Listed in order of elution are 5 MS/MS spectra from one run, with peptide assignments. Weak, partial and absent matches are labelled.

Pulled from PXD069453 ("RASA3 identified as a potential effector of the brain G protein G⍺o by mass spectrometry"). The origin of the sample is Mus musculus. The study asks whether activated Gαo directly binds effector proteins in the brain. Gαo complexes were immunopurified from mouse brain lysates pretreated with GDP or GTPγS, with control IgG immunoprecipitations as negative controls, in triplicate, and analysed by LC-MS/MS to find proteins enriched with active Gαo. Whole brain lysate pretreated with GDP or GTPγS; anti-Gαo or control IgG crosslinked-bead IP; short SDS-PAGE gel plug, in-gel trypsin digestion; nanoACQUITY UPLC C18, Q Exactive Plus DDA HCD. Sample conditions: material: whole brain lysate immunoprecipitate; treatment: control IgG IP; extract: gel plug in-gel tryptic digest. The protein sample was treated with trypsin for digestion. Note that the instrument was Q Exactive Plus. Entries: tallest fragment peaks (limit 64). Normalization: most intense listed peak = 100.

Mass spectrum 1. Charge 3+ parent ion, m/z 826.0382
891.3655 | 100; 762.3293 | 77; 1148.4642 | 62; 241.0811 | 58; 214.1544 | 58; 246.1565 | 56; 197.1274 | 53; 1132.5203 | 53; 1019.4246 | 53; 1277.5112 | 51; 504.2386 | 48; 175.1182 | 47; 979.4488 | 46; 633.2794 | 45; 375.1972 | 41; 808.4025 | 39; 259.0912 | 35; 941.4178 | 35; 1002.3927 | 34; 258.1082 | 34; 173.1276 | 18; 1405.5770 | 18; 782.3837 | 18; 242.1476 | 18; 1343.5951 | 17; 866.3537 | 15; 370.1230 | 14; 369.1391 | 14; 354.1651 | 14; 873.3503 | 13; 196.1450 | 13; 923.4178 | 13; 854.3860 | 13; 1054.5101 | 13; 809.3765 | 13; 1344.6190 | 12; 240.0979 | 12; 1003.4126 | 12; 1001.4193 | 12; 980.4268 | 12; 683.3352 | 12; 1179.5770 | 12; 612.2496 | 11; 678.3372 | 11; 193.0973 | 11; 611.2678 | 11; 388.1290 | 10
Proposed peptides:
* QLEEEKNSLQEQ[Deamidated]QEEEEEAR [confident]
Theoretical neutral mass: 2475.0885 Da | Taxon: Mus musculus
Peak labels:
891.3655 | 100 <y7>; 762.3293 | 77 <y6>; 1148.4642 | 62 <y9>; 241.0811 | 58 <internal-EE-H2O>; 214.1544 | 58 <a2>; 246.1565 | 56 <y2>; 197.1274 | 53 <unknown>; 1132.5203 | 53 <unknown>; 1019.4246 | 53 <y8>; 1277.5112 | 51 <y10>; 504.2386 | 48 <y4>; 175.1182 | 47 <y1>; 979.4488 | 46 <unknown>; 633.2794 | 45 <y5>; 375.1972 | 41 <y3>; 808.4025 | 39 <unknown>; 259.0912 | 35 <internal-EE>; 941.4178 | 35 <b8-NH3>; 1002.3927 | 34 <y8-NH3>; 258.1082 | 34 <internal-QE>; 173.1276 | 18 <unknown>; 1405.5770 | 18 <y11>; 782.3837 | 18 <unknown>; 242.1476 | 18 <b2>; 1343.5951 | 17 <unknown>; 866.3537 | 15 <unknown>; 370.1230 | 14 <unknown>; 369.1391 | 14 <unknown>; 354.1651 | 14 <b3-NH3>; 873.3503 | 13 <y7-H2O>; 196.1450 | 13 <unknown>; 923.4178 | 13 <unknown>; 854.3860 | 13 <b7-NH3>; 1054.5101 | 13 <b9-NH3>; 809.3765 | 13 <unknown>; 1344.6190 | 12 <unknown>; 240.0979 | 12 <internal-QE-H2O>; 1003.4126 | 12 <unknown>; 1001.4193 | 12 <y8-H2O>; 980.4268 | 12 <y16-NH3++>; 683.3352 | 12 <unknown>; 1179.5770 | 12 <unknown>; 612.2496 | 11 <b5-NH3>; 678.3372 | 11 <unknown>; 193.0973 | 11 <unknown>; 611.2678 | 11 <b5-H2O>; 388.1290 | 10 <unknown>

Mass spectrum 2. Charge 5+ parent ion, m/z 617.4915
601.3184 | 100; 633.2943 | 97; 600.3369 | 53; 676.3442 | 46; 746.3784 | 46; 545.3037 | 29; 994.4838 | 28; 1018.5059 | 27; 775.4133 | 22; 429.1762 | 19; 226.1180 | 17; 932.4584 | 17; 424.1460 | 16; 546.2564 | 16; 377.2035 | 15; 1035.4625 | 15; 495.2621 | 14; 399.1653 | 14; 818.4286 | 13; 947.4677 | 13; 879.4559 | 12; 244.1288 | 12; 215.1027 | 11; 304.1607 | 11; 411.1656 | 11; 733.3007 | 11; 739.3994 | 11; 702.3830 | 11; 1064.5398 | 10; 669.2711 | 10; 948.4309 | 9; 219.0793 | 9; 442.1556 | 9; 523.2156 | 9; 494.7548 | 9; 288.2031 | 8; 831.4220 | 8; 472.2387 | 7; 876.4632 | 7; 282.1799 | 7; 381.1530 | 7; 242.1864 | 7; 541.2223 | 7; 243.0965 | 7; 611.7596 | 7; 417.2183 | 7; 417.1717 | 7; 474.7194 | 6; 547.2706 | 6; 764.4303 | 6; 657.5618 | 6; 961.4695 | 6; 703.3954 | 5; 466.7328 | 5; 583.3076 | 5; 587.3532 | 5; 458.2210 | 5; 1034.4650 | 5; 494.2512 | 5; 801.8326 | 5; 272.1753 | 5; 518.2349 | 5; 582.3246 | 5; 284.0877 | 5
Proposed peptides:
* DVDKPLAIDKDSLAHQDTC[Propionamide]ENDREER [doubtful]
Peak labels:
601.3184 | 100 <unknown>; 633.2943 | 97 <unknown>; 600.3369 | 53 <unknown>; 676.3442 | 46 <unknown>; 746.3784 | 46 <unknown>; 545.3037 | 29 <unknown>; 994.4838 | 28 <unknown>; 1018.5059 | 27 <unknown>; 775.4133 | 22 <unknown>; 429.1762 | 19 <unknown>; 226.1180 | 17 <unknown>; 932.4584 | 17 <unknown>; 424.1460 | 16 <unknown>; 546.2564 | 16 <unknown>; 377.2035 | 15 <unknown>; 1035.4625 | 15 <unknown>; 495.2621 | 14 <unknown>; 399.1653 | 14 <unknown>; 818.4286 | 13 <unknown>; 947.4677 | 13 <unknown>; 879.4559 | 12 <unknown>; 244.1288 | 12 <unknown>; 215.1027 | 11 <b2>; 304.1607 | 11 <y2>; 411.1656 | 11 <unknown>; 733.3007 | 11 <y11++>; 739.3994 | 11 <b7>; 702.3830 | 11 <unknown>; 1064.5398 | 10 <unknown>; 669.2711 | 10 <y10++>; 948.4309 | 9 <unknown>; 219.0793 | 9 <unknown>; 442.1556 | 9 <unknown>; 523.2156 | 9 <unknown>; 494.7548 | 9 <unknown>; 288.2031 | 8 <unknown>; 831.4220 | 8 <unknown>; 472.2387 | 7 <unknown>; 876.4632 | 7 <unknown>; 282.1799 | 7 <unknown>; 381.1530 | 7 <unknown>; 242.1864 | 7 <unknown>; 541.2223 | 7 <unknown>; 243.0965 | 7 <unknown>; 611.7596 | 7 <y9++>; 417.2183 | 7 <unknown>; 417.1717 | 7 <unknown>; 474.7194 | 6 <unknown>; 547.2706 | 6 <unknown>; 764.4303 | 6 <unknown>; 657.5618 | 6 <unknown>; 961.4695 | 6 <unknown>; 703.3954 | 5 <unknown>; 466.7328 | 5 <unknown>; 583.3076 | 5 <unknown>; 587.3532 | 5 <unknown>; 458.2210 | 5 <b4>; 1034.4650 | 5 <unknown>; 494.2512 | 5 <unknown>; 801.8326 | 5 <y12++>; 272.1753 | 5 <unknown>; 518.2349 | 5 <unknown>; 582.3246 | 5 <unknown>; 284.0877 | 5 <unknown>

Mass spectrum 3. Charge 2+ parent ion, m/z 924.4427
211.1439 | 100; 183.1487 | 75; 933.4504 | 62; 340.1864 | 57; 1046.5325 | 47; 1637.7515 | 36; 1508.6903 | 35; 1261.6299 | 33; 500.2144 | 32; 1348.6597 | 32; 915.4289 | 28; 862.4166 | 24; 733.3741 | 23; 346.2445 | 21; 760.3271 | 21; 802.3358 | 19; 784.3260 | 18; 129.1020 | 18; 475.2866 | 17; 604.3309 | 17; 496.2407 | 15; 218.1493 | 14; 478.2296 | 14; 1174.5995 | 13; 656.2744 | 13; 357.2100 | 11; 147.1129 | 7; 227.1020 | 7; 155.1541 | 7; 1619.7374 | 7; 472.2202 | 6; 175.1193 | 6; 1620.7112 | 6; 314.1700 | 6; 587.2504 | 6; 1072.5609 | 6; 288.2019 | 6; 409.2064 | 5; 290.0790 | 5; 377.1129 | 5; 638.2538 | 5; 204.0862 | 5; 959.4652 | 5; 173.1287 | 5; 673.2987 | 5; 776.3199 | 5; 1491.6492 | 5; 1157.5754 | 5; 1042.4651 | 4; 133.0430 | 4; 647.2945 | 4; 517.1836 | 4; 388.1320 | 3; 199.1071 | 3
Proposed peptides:
* [Delta:H(2)C(2)]-IAEC[Carbamidomethyl]SSQLAEEEEKAK [fairly confident]
Theoretical neutral mass: 1846.8619 Da | Taxon: Mus musculus
Peak labels:
211.1439 | 100 <b2>; 183.1487 | 75 <a2>; 933.4504 | 62 <y8>; 340.1864 | 57 <b3>; 1046.5325 | 47 <y9>; 1637.7515 | 36 <unknown>; 1508.6903 | 35 <y13>; 1261.6299 | 33 <y11>; 500.2144 | 32 <b4>; 1348.6597 | 32 <y12>; 915.4289 | 28 <b8>; 862.4166 | 24 <y7>; 733.3741 | 23 <y6>; 346.2445 | 21 <y3>; 760.3271 | 21 <unknown>; 802.3358 | 19 <b7>; 784.3260 | 18 <b7-H2O>; 129.1020 | 18 <y1-H2O>; 475.2866 | 17 <y4>; 604.3309 | 17 <y5>; 496.2407 | 15 <unknown>; 218.1493 | 14 <y2>; 478.2296 | 14 <unknown>; 1174.5995 | 13 <y10>; 656.2744 | 13 <b6-H2O>; 357.2100 | 11 <unknown>; 147.1129 | 7 <y1>; 227.1020 | 7 <unknown>; 155.1541 | 7 <unknown>; 1619.7374 | 7 <y14-H2O>; 472.2202 | 6 <a4>; 175.1193 | 6 <unknown>; 1620.7112 | 6 <y14-NH3>; 314.1700 | 6 <internal-LAE>; 587.2504 | 6 <b5>; 1072.5609 | 6 <unknown>; 288.2019 | 6 <unknown>; 409.2064 | 5 <unknown>; 290.0790 | 5 <internal-EC[Carbamidomethyl]>; 377.1129 | 5 <internal-EC[Carbamidomethyl]S>; 638.2538 | 5 <unknown>; 204.0862 | 5 <unknown>; 959.4652 | 5 <unknown>; 173.1287 | 5 <unknown>; 673.2987 | 5 <unknown>; 776.3199 | 5 <unknown>; 1491.6492 | 5 <y13-NH3>; 1157.5754 | 5 <y10-NH3>; 1042.4651 | 4 <unknown>; 133.0430 | 4 <immonium C(cam)>; 647.2945 | 4 <unknown>; 517.1836 | 4 <unknown>; 388.1320 | 3 <internal-EEE>; 199.1071 | 3 <unknown>

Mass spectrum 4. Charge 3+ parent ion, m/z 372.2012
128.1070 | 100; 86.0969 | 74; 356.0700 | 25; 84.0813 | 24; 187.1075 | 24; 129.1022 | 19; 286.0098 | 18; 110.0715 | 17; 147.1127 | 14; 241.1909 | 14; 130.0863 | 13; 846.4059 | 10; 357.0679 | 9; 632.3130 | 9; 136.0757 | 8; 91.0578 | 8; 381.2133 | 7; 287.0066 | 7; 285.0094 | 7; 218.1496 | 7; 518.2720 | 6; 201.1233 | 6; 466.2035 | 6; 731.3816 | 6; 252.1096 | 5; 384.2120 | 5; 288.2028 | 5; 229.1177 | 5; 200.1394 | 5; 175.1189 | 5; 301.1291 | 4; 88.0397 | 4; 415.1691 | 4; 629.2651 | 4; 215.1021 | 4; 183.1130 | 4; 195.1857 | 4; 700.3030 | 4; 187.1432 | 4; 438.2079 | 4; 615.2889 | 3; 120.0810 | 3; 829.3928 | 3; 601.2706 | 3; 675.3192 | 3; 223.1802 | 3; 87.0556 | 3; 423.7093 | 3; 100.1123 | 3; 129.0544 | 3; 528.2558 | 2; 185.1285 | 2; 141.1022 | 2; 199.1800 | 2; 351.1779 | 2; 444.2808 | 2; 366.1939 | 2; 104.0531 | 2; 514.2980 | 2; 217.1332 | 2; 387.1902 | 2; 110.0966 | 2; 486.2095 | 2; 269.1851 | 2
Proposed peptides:
* [Acetyl]-LIDVNHYAK [fairly confident]
Theoretical neutral mass: 1113.5819 Da | Taxon: Mus musculus
Peak labels:
128.1070 | 100 <a1>; 86.0969 | 74 <immonium L/I>; 356.0700 | 25 <unknown>; 84.0813 | 24 <immonium K-NH3>; 187.1075 | 24 <internal-DV-CO>; 129.1022 | 19 <y1-H2O>; 286.0098 | 18 <unknown>; 110.0715 | 17 <immonium H>; 147.1127 | 14 <y1>; 241.1909 | 14 <a2>; 130.0863 | 13 <y1-NH3>; 846.4059 | 10 <y7>; 357.0679 | 9 <unknown>; 632.3130 | 9 <y5>; 136.0757 | 8 <immonium Y>; 91.0578 | 8 <unknown>; 381.2133 | 7 <y3>; 287.0066 | 7 <unknown>; 285.0094 | 7 <unknown>; 218.1496 | 7 <y2>; 518.2720 | 6 <y4>; 201.1233 | 6 <y2-NH3>; 466.2035 | 6 <internal-DVNH>; 731.3816 | 6 <y6>; 252.1096 | 5 <internal-NH>; 384.2120 | 5 <b3>; 288.2028 | 5 <unknown>; 229.1177 | 5 <internal-ID>; 200.1394 | 5 <y2-H2O>; 175.1189 | 5 <unknown>; 301.1291 | 4 <internal-HY>; 88.0397 | 4 <immonium D>; 415.1691 | 4 <internal-NHY>; 629.2651 | 4 <unknown>; 215.1021 | 4 <internal-DV>; 183.1130 | 4 <unknown>; 195.1857 | 4 <unknown>; 700.3030 | 4 <unknown>; 187.1432 | 4 <unknown>; 438.2079 | 4 <unknown>; 615.2889 | 3 <y5-NH3>; 120.0810 | 3 <unknown>; 829.3928 | 3 <unknown>; 601.2706 | 3 <unknown>; 675.3192 | 3 <unknown>; 223.1802 | 3 <unknown>; 87.0556 | 3 <immonium N>; 423.7093 | 3 <y7++>; 100.1123 | 3 <unknown>; 129.0544 | 3 <unknown>; 528.2558 | 2 <unknown>; 185.1285 | 2 <unknown>; 141.1022 | 2 <unknown>; 199.1800 | 2 <unknown>; 351.1779 | 2 <internal-VNH>; 444.2808 | 2 <unknown>; 366.1939 | 2 <y6++>; 104.0531 | 2 <unknown>; 514.2980 | 2 <unknown>; 217.1332 | 2 <unknown>; 387.1902 | 2 <unknown>; 110.0966 | 2 <unknown>; 486.2095 | 2 <internal-NHYA>; 269.1851 | 2 <b2>

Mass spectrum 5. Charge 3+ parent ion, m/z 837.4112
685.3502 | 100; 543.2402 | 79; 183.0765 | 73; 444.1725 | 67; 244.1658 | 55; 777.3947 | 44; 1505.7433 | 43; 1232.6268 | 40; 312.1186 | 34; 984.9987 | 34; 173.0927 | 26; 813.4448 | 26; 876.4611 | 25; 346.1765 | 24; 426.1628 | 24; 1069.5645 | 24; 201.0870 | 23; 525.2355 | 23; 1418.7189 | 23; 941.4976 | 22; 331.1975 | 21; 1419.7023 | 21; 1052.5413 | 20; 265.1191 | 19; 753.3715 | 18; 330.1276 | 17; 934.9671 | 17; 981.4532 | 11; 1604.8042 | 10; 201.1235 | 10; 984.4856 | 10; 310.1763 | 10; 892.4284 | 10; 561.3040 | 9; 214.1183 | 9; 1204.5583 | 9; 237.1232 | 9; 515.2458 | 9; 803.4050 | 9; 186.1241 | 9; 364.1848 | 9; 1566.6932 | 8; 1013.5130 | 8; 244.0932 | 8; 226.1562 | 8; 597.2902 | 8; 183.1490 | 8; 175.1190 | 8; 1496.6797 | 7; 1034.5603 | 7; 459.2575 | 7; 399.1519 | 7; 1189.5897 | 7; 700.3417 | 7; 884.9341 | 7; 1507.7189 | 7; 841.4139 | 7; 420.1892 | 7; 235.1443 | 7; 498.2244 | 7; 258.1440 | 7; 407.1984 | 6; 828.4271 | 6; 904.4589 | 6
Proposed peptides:
* [Acetyl]-ASENVVTYVSWYQQKPEQSPK [fairly confident]
Theoretical neutral mass: 2509.2125 Da | Taxon: Mus musculus
Peak labels:
685.3502 | 100 <y6>; 543.2402 | 79 <b5>; 183.0765 | 73 <b2-H2O>; 444.1725 | 67 <b4>; 244.1658 | 55 <y2>; 777.3947 | 44 <unknown>; 1505.7433 | 43 <y12>; 1232.6268 | 40 <y10>; 312.1186 | 34 <b3-H2O>; 984.9987 | 34 <unknown>; 173.0927 | 26 <a2>; 813.4448 | 26 <y7>; 876.4611 | 25 <unknown>; 346.1765 | 24 <internal-VTY-H2O>; 426.1628 | 24 <b4-H2O>; 1069.5645 | 24 <y9>; 201.0870 | 23 <b2>; 525.2355 | 23 <b5-H2O>; 1418.7189 | 23 <y11>; 941.4976 | 22 <y8>; 331.1975 | 21 <y3>; 1419.7023 | 21 <unknown>; 1052.5413 | 20 <y9-NH3>; 265.1191 | 19 <internal-TY>; 753.3715 | 18 <y12++>; 330.1276 | 17 <b3>; 934.9671 | 17 <y15++>; 981.4532 | 11 <unknown>; 1604.8042 | 10 <y13>; 201.1235 | 10 <internal-VT>; 984.4856 | 10 <y16++>; 310.1763 | 10 <unknown>; 892.4284 | 10 <unknown>; 561.3040 | 9 <unknown>; 214.1183 | 9 <internal-NV>; 1204.5583 | 9 <unknown>; 237.1232 | 9 <internal-TY-CO>; 515.2458 | 9 <a5>; 803.4050 | 9 <unknown>; 186.1241 | 9 <internal-NV-CO>; 364.1848 | 9 <internal-VTY>; 1566.6932 | 8 <unknown>; 1013.5130 | 8 <unknown>; 244.0932 | 8 <internal-EN>; 226.1562 | 8 <y2-H2O>; 597.2902 | 8 <unknown>; 183.1490 | 8 <unknown>; 175.1190 | 8 <unknown>; 1496.6797 | 7 <unknown>; 1034.5603 | 7 <unknown>; 459.2575 | 7 <y4>; 399.1519 | 7 <unknown>; 1189.5897 | 7 <unknown>; 700.3417 | 7 <unknown>; 884.9341 | 7 <unknown>; 1507.7189 | 7 <unknown>; 841.4139 | 7 <unknown>; 420.1892 | 7 <internal-YQQ>; 235.1443 | 7 <unknown>; 498.2244 | 7 <unknown>; 258.1440 | 7 <unknown>; 407.1984 | 6 <unknown>; 828.4271 | 6 <unknown>; 904.4589 | 6 <unknown>